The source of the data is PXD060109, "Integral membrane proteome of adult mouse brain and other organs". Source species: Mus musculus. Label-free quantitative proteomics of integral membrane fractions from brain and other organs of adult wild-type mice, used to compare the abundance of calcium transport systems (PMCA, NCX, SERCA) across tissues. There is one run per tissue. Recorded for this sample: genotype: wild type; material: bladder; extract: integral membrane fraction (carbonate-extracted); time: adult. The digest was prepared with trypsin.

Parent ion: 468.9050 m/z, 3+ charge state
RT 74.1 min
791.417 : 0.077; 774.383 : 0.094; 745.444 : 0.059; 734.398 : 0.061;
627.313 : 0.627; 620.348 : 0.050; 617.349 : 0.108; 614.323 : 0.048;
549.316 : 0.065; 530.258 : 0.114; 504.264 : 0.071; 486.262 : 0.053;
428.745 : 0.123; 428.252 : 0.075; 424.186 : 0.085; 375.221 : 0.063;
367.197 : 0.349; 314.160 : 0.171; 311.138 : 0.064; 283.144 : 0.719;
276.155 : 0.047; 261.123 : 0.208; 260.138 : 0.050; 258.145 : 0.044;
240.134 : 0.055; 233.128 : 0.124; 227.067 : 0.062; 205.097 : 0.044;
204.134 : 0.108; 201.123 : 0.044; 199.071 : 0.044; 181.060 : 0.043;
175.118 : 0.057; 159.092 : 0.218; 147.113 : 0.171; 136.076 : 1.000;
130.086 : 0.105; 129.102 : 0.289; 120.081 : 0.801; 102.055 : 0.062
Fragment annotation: y1-H2O (129.10); immonium W (159.09); y1 (147.11); y7-NH3++ (428.75); y5 (617.35); y1-NH3 (130.09); y7-H2O++ (428.25); y4 (504.26); y3 (375.22); b2-H2O (227.07); a1 (102.06); y6 (745.44); y2 (276.16); y2-H2O (258.15)
Candidate: EDTWQKLEVEK
Probability: 99%
Alternatives: none
Modifications: none
Mass error: -0.1 ppm
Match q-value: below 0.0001
Order not fixed by the main ion series: E1-Q5
Looks chimeric with: YFPYYGK (2+, m/z 469.23): y2 (204.13); b2 (311.14); y3 (367.20); y4 (530.26); y5 (627.31); y6 (774.38)